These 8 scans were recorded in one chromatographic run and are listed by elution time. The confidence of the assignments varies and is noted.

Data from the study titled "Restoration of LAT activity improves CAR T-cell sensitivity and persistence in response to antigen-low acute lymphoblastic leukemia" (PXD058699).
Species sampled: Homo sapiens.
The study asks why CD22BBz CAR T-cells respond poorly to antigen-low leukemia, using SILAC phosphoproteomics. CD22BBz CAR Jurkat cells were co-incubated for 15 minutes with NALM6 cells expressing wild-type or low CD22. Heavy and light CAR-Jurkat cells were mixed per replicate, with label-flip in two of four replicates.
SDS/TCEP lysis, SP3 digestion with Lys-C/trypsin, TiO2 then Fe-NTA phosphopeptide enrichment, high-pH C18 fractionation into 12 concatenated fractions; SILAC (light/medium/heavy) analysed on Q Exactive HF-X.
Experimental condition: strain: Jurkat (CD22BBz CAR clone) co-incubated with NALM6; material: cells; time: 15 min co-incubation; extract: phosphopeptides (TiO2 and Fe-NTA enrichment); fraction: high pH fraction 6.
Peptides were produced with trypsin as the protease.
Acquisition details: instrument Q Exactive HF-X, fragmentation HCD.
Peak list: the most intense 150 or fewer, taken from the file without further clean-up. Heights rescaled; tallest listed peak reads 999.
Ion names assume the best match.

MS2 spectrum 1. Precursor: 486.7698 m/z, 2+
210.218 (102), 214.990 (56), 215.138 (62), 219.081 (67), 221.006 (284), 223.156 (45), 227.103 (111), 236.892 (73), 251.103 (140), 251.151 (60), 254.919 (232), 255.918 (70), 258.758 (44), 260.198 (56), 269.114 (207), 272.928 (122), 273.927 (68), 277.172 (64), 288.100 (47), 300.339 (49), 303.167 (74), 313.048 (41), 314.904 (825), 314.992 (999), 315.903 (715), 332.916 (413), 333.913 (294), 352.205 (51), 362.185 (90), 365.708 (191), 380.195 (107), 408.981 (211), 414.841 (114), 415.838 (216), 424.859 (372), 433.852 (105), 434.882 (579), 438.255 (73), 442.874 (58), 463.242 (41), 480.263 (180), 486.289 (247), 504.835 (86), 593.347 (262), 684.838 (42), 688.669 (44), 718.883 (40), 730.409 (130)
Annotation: y3 at 352.205, y4 at 480.263, y5 at 593.347, y6 at 730.409, y6^2 at 365.708, b3 at 380.195, y2-H2O at 277.172, y4-NH3 at 463.242, b3-H2O at 362.185, a2 at 215.138
Call: ELHIQGNR[Label:13C(6)] 0.75
Neutral mass: 971.525 Da

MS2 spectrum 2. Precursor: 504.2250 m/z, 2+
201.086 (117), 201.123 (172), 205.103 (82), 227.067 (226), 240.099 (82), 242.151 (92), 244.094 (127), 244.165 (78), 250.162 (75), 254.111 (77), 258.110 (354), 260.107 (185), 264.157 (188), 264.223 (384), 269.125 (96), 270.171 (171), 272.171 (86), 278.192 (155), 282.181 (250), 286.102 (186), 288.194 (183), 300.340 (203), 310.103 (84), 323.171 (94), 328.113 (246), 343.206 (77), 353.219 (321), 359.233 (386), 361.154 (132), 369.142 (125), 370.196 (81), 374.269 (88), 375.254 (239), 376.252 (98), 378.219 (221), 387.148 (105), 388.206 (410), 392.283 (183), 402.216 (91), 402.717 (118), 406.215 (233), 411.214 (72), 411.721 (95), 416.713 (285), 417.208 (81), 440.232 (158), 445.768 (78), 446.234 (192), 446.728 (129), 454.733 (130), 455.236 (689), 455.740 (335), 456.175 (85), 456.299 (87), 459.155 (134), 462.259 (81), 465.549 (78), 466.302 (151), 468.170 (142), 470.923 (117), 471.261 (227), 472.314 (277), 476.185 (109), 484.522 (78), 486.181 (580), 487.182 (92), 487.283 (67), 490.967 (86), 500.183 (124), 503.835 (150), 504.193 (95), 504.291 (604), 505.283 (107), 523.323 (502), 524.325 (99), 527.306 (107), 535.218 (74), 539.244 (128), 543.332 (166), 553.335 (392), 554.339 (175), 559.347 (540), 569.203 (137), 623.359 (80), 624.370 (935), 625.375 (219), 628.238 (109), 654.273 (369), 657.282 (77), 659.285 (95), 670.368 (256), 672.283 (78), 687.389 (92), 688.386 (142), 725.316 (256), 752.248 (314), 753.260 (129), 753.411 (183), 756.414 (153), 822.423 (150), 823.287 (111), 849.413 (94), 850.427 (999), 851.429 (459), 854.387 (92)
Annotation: y2 at 264.223, y3 at 392.283, y4 at 523.323, y5 at 624.370, y6 at 753.411, y3-H2O at 374.269, y3-NH3 at 375.254, y7-H3PO4^2 at 411.721, b3-H3PO4 at 286.102, b4-H3PO4 at 387.148, precursor-H3PO4^2 at 455.236, TMQ internal at 361.154, precursor-H3PO4^2 isotope at 455.740, y4 isotope at 524.325, y5 isotope at 625.375
Call: SS[Phospho]ETMQLK[Label:2H(4)] 0.85; alternatively S[Phospho]SETMQLK[Label:2H(4)] 0.15
Mods: phosphorylation on S2 and a SILAC label on K8
Protein's organism: Homo sapiens
Neutral mass: 1006.435 Da

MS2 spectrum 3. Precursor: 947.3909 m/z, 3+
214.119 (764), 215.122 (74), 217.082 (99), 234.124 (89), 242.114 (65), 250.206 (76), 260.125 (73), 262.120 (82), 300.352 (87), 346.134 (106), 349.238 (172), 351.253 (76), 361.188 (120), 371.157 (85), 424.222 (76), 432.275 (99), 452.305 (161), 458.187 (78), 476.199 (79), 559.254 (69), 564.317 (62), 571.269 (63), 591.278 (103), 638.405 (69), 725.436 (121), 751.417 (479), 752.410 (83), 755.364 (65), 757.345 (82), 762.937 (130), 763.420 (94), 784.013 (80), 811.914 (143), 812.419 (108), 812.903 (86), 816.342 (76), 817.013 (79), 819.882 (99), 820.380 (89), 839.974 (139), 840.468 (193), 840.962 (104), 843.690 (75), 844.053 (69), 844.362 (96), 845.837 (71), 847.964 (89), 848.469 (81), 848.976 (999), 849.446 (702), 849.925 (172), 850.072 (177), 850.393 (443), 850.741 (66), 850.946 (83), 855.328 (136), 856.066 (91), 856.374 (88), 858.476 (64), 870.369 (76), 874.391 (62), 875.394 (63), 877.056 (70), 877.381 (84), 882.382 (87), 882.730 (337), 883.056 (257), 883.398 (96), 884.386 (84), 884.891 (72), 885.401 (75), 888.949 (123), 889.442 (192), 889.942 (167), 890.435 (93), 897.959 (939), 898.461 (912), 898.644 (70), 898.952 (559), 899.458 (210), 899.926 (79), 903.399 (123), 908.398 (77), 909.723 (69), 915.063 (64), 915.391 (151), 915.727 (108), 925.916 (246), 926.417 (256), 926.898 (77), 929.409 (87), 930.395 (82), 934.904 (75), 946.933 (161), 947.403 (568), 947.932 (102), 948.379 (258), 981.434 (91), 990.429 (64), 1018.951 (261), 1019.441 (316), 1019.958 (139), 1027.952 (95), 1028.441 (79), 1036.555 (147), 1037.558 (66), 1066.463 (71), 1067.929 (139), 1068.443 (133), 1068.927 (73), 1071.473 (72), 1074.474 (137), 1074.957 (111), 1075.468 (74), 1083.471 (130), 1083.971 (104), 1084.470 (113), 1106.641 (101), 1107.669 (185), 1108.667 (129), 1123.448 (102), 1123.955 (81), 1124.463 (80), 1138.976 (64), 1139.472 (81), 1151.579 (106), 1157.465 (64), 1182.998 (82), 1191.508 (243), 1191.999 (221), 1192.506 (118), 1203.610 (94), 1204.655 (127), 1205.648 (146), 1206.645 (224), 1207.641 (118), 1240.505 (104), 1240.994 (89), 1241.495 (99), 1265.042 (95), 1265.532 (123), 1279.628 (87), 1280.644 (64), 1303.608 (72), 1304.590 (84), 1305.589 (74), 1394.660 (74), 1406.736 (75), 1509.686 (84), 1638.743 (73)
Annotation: y2 at 250.206, y3 at 351.253, y4 at 452.305, y6 at 638.405, y7 at 725.436, y10 at 1036.555, y11 at 1151.579, y12 at 1279.628, y13 at 1394.660, y14 at 1509.686, y14^2 at 755.364, y15 at 1638.743, y15^2 at 819.882, y16^2 at 884.386, y19^2 at 1067.929, y22^2 at 1240.505, b2 at 214.119, b3 at 361.188, y16-H2O^2 at 875.394, y17-H3PO4^2 at 925.916, y18-H3PO4^2 at 990.429, y19-H3PO4^2 at 1018.951, y20-H3PO4^2 at 1083.471, y20-H2O^2 at 1123.448, y22-H3PO4^2 at 1191.508, y23-H3PO4^2 at 1265.042, b5-H2O at 559.254, b2 isotope at 215.122, y15^2 isotope at 820.380, y16^2 isotope at 884.891, y17-H3PO4^2 isotope at 926.417, y10 isotope at 1037.558, y20-H3PO4^2 isotope at 1083.971, y20-H3PO4^2 2nd isotope at 1084.470, y20-H2O^2 isotope at 1123.955, y20-H2O^2 2nd isotope at 1124.463
Call: VNFSEEGET[Phospho]EEDDQDSSHSSVTTVK[Label:2H(4)] 0.98
Mods: phosphorylation on T9 and a SILAC label on K25
Protein's organism: Homo sapiens
Neutral mass: 2839.151 Da

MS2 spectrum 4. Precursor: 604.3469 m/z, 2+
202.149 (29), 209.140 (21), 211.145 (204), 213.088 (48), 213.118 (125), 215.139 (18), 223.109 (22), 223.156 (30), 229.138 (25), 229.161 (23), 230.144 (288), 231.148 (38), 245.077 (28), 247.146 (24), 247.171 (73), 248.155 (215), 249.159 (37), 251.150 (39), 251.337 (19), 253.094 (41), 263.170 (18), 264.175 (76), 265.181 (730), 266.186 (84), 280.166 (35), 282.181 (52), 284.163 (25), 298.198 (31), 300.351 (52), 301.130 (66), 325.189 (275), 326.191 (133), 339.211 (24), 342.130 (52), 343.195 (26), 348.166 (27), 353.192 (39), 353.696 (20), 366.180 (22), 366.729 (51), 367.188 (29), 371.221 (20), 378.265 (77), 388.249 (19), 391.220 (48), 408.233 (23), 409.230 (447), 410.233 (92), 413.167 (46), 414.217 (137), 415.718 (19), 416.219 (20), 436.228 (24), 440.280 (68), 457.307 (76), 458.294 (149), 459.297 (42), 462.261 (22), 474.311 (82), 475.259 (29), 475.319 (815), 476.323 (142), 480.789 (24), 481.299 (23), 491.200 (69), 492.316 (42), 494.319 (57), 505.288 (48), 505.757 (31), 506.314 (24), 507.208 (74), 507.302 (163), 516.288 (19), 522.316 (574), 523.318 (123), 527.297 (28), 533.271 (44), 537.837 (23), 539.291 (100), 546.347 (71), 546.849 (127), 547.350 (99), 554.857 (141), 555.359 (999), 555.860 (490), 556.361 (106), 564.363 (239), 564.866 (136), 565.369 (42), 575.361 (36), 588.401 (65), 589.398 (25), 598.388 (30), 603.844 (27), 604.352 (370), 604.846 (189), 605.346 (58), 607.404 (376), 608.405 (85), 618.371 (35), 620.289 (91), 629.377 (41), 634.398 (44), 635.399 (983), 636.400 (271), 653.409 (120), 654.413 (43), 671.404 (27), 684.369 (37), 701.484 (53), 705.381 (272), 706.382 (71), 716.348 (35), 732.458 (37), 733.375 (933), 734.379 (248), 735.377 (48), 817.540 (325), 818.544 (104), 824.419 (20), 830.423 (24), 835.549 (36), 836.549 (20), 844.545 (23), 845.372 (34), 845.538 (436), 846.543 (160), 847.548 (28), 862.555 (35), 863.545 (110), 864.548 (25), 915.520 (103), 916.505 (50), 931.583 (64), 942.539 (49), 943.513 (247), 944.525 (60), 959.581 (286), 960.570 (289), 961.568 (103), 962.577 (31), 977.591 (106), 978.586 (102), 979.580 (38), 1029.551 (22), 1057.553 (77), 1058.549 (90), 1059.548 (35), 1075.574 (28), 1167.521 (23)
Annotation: y2 at 265.181, y3 at 378.265, y4 at 475.319, y5 at 588.401, y6 at 701.484, b3 at 507.208, b4 at 620.289, b5 at 733.375, b5^2 at 367.188, b6 at 830.423, b6^2 at 415.718, b7 at 943.513, b8 at 1057.553, y2-H2O at 247.171, y2-NH3 at 248.155, y4-H2O at 457.307, y4-NH3 at 458.294, b3-H3PO4 at 409.230, b4-H3PO4 at 522.316, b5-H3PO4 at 635.399, b5-NH3 at 716.348, b6-H3PO4 at 732.458, b6-H3PO4^2 at 366.729, b7-H3PO4 at 845.538, b8-H3PO4 at 959.581, a2 at 298.198, a5 at 705.381, a7 at 915.520, precursor-H3PO4^2 at 555.359, IP internal at 211.145, PLN internal at 325.189, y2-NH3 isotope at 249.159, y2 isotope at 266.186, PLN internal isotope at 326.191, b3-H3PO4 isotope at 410.233, b6^2 isotope at 416.219, y4-NH3 isotope at 459.297, y4 isotope at 476.323, b4-H3PO4 isotope at 523.318, precursor-H3PO4^2 isotope at 555.860, precursor-H3PO4^2 2nd isotope at 556.361, b5-H3PO4 isotope at 636.400, a5 isotope at 706.382, b5 isotope at 734.379, b5 2nd isotope at 735.377, b7-H3PO4 isotope at 846.543, b7-H3PO4 2nd isotope at 847.548, b7 isotope at 944.525, b8 isotope at 1058.549, b8 2nd isotope at 1059.548
Call: R[Label:13C(6)]YT[Phospho]IIPLNK[Label:2H(4)] 0.99
Mods: a heavy SILAC label on R1, phosphorylation on T3 and a SILAC label on K9
Protein's organism: Homo sapiens
Neutral mass: 1206.679 Da

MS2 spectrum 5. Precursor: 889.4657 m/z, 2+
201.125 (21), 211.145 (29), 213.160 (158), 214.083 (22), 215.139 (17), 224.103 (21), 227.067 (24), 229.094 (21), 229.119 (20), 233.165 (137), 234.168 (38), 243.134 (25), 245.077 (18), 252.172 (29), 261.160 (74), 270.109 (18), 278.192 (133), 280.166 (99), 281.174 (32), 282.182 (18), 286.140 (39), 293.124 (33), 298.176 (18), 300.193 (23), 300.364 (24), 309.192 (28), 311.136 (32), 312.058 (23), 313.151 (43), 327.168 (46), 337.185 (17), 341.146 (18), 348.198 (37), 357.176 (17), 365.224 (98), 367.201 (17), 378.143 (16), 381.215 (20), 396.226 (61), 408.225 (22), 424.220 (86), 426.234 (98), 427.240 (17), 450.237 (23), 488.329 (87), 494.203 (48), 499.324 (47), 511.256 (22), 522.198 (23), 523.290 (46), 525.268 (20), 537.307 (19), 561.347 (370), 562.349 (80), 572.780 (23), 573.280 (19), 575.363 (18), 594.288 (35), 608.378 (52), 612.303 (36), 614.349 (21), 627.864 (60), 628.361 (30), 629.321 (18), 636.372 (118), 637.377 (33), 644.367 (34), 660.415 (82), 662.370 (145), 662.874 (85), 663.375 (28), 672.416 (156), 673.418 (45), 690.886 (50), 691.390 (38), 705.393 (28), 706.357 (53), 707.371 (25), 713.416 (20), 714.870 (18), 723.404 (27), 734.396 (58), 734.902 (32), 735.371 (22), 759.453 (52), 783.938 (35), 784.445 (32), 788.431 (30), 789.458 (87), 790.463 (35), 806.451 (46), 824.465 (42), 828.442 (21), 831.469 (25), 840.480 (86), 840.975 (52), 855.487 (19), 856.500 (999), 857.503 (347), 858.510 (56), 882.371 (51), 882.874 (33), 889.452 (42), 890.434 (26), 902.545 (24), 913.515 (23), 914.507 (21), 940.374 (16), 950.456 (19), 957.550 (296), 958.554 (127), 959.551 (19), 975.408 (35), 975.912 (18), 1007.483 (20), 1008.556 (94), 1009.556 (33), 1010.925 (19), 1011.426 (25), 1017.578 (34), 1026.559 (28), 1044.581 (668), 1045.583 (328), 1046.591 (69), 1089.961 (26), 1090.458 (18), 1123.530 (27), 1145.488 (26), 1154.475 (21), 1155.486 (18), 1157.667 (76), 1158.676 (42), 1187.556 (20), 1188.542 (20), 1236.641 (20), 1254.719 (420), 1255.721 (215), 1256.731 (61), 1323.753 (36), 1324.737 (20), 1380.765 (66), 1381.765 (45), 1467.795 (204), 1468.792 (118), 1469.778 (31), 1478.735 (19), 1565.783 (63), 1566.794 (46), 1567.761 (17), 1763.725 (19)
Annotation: y2 at 278.192, y4 at 488.329, y5 at 575.363, y6 at 672.416, y7 at 759.453, y8 at 856.500, y9 at 957.550, y10 at 1044.581, y11 at 1157.667, y12 at 1254.719, y12^2 at 627.864, y14 at 1478.735, y15 at 1565.783, b2 at 213.160, b3 at 300.193, y13-H3PO4^2 at 662.370, y14-H3PO4 at 1380.765, y14-H3PO4^2 at 690.886, y15-H3PO4 at 1467.795, y15-H3PO4^2 at 734.396, y16-H3PO4^2 at 783.938, b3-H2O at 282.182, b5-H3PO4 at 426.234, b6-H3PO4 at 523.290, b7-H3PO4 at 636.372, b8-H3PO4 at 723.404, precursor-H3PO4^2 at 840.480, IS internal at 201.125, PI internal at 211.145, PIS-H2O internal at 280.166, STP internal at 286.140, PIS internal at 298.176, SGS[Phospho] internal at 312.058, S[Phospho]PI internal at 378.143, b5-H3PO4 isotope at 427.240, y12^2 isotope at 628.361, b7-H3PO4 isotope at 637.377, y13-H3PO4^2 isotope at 662.874, y13-H3PO4^2 2nd isotope at 663.375, y6 isotope at 673.418, y14-H3PO4^2 isotope at 691.390, y15-H3PO4^2 isotope at 734.902, y16-H3PO4^2 isotope at 784.445, precursor-H3PO4^2 isotope at 840.975, y8 isotope at 857.503, y8 2nd isotope at 858.510, y9 isotope at 958.554, y9 2nd isotope at 959.551, y10 isotope at 1045.583, y10 2nd isotope at 1046.591, y11 isotope at 1158.676, y12 isotope at 1255.721, y12 2nd isotope at 1256.731, y14-H3PO4 isotope at 1381.765, y15-H3PO4 isotope at 1468.792, y15 isotope at 1566.794
Call: IVSGS[Phospho]PISTPSPSPLPR[Label:13C(6)] 0.99
Mods: phosphorylation on S5 and a heavy SILAC label on R17
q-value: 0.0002
Protein's organism: Homo sapiens
Neutral mass: 1776.917 Da

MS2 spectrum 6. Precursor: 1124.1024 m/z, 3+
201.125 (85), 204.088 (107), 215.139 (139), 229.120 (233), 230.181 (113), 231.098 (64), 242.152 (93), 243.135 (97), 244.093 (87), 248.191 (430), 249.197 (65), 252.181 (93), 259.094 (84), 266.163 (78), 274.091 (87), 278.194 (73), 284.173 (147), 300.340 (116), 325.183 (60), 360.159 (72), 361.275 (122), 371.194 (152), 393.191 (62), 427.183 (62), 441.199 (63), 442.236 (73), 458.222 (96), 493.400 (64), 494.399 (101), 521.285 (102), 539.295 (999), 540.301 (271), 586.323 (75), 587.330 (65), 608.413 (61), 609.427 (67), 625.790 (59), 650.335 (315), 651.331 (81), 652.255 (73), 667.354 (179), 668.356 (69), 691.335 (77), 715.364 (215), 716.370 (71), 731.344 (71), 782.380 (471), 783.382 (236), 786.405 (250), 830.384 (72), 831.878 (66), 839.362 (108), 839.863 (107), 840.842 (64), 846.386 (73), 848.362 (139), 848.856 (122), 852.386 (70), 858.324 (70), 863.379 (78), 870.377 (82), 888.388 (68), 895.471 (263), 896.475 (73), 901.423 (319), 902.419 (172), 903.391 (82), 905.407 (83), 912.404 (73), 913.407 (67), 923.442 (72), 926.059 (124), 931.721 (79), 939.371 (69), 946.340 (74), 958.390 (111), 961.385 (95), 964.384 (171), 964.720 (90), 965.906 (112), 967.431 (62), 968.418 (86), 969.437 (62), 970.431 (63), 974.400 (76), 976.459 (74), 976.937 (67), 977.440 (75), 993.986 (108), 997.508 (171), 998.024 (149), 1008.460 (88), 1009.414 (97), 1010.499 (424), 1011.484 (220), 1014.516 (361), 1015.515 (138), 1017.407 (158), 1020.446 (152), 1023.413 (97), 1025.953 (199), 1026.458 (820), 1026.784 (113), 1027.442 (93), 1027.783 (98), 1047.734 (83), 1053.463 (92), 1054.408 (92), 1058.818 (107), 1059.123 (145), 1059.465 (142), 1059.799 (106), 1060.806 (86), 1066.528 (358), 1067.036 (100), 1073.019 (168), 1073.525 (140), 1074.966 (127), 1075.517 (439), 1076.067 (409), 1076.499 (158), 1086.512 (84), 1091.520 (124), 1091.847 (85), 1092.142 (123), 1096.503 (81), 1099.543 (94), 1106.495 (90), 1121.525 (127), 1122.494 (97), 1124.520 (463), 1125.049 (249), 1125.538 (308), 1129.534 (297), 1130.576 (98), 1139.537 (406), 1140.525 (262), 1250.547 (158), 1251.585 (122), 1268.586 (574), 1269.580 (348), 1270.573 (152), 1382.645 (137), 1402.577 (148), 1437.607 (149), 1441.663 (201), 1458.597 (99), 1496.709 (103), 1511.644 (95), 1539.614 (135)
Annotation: y2 at 284.173, y4 at 442.236, y5 at 539.295, y6 at 667.354, y7 at 782.380, y8 at 895.471, y9 at 1010.499, y10 at 1139.537, y11 at 1268.586, y12^2 at 691.335, y13 at 1496.709, b2 at 243.135, b3 at 371.194, b4 at 458.222, b5 at 586.323, b6 at 715.364, b7 at 786.405, b8 at 901.423, b9 at 1014.516, b10 at 1129.534, y2-H2O at 266.163, y5-H2O at 521.285, y6-NH3 at 650.335, y10-H2O at 1121.525, y10-NH3 at 1122.494, y11-H2O^2 at 625.790, y16-H3PO4^2 at 905.407, b4-NH3 at 441.199, b16-H3PO4^2 at 946.340, a2 at 215.139, PSAH internal at 393.191, y5 isotope at 540.301, y6 isotope at 668.356, b6 isotope at 716.370, y7 isotope at 783.382, y8 isotope at 896.475, b8 isotope at 902.419, b9 isotope at 1015.515, y11 isotope at 1269.580, y11 2nd isotope at 1270.573
Call: LEQSKEADIDS[Phospho]S[Phospho]DES[Phospho]DIEEDIDQPSAHK 0.95
Mods: phosphorylation on S11, phosphorylation on S12 and phosphorylation on S15
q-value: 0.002
Protein's organism: Homo sapiens
Neutral mass: 3369.285 Da

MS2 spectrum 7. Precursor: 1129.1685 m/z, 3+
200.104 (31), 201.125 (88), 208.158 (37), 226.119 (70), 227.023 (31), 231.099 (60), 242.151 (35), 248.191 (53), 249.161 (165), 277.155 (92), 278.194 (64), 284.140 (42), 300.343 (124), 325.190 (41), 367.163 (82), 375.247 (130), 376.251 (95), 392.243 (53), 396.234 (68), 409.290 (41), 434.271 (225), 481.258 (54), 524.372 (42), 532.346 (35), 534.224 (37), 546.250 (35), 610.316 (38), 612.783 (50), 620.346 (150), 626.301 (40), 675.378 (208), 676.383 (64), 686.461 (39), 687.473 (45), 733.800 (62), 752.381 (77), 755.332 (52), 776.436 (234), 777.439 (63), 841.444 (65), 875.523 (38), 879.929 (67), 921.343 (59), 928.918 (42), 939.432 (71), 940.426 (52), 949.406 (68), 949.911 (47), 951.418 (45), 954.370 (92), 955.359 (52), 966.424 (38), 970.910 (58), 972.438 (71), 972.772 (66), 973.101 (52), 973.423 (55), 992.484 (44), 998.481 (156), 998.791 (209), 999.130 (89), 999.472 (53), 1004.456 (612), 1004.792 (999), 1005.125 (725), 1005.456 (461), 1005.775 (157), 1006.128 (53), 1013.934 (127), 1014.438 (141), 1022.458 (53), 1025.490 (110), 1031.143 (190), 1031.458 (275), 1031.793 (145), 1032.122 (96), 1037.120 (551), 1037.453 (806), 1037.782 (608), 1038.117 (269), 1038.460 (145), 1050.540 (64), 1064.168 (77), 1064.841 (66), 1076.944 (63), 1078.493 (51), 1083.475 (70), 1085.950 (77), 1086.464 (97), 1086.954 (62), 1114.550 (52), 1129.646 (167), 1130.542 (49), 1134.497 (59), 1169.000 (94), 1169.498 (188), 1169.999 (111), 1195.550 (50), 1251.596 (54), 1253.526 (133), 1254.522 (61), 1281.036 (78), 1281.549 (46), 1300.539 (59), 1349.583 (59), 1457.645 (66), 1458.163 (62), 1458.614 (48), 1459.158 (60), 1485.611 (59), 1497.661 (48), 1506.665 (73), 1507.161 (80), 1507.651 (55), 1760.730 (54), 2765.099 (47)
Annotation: y3 at 434.271, y6 at 675.378, y8 at 939.432, y10 at 1083.475, y12 at 1349.583, y17^2 at 928.918, y20^2 at 1078.493, y28^2 at 1506.665, y29^3 at 1037.120, b2 at 277.155, b17 at 1760.730, y8-H3PO4 at 841.444, y11-H3PO4 at 1114.550, y12-H3PO4 at 1251.596, y12-H3PO4^2 at 626.301, y17-H3PO4^2 at 879.929, y21-NH3^2 at 1134.497, y22-H2O^2 at 1169.498, y28-H3PO4^2 at 1457.645, y28-H2O^2 at 1497.661, a2 at 249.161, PPGD internal at 367.163, y6 isotope at 676.383, y29^3 isotope at 1037.453, y29^3 2nd isotope at 1037.782, y29^3 3rd isotope at 1038.117, y22-H2O^2 isotope at 1169.999, y28^2 isotope at 1507.161, y28^2 2nd isotope at 1507.651
Call: LYPPGDEEEAELADSSGLYHEGSPS[Phospho]PGSPWK[Label:2H(4)] 0.85
Mods: phosphorylation on S25 and a SILAC label on K31
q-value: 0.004
Protein's organism: Homo sapiens
Neutral mass: 3384.484 Da

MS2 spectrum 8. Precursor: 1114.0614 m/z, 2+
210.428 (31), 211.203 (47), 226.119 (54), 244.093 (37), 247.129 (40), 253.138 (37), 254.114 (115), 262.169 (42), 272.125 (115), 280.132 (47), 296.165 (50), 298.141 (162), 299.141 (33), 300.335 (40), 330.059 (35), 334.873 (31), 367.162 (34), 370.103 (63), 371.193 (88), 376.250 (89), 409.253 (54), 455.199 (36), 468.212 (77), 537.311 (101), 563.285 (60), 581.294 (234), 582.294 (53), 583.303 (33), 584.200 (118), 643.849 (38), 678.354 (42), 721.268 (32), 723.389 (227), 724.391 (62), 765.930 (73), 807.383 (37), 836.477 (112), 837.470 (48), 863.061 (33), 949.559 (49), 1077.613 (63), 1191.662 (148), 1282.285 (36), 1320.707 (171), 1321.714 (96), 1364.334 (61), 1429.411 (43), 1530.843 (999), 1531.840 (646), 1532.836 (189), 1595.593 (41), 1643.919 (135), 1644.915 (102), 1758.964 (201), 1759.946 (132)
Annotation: y2 at 296.165, y3 at 409.253, y4 at 537.311, y5 at 723.389, y6 at 836.477, y7 at 949.559, y8 at 1077.613, y9 at 1191.662, y10 at 1320.707, y12 at 1530.843, y12^2 at 765.930, y13 at 1643.919, y14 at 1758.964, b3 at 370.103, b5 at 584.200, b3-H3PO4 at 272.125, b4-H3PO4 at 371.193, EN internal at 244.093, PIENQ internal at 582.294, PIENQ internal isotope at 583.303, y5 isotope at 724.391, y10 isotope at 1321.714, y12 isotope at 1531.840, y12 2nd isotope at 1532.836, y13 isotope at 1644.915
Call: TS[Phospho]TVDLPIENQLLWQIDR[Label:13C(6)] 0.50; alternatively T[Phospho]STVDLPIENQLLWQIDR[Label:13C(6)] 0.30; alternatively TST[Phospho]VDLPIENQLLWQIDR[Label:13C(6)] 0.15
Protein's organism: Homo sapiens
Neutral mass: 2226.108 Da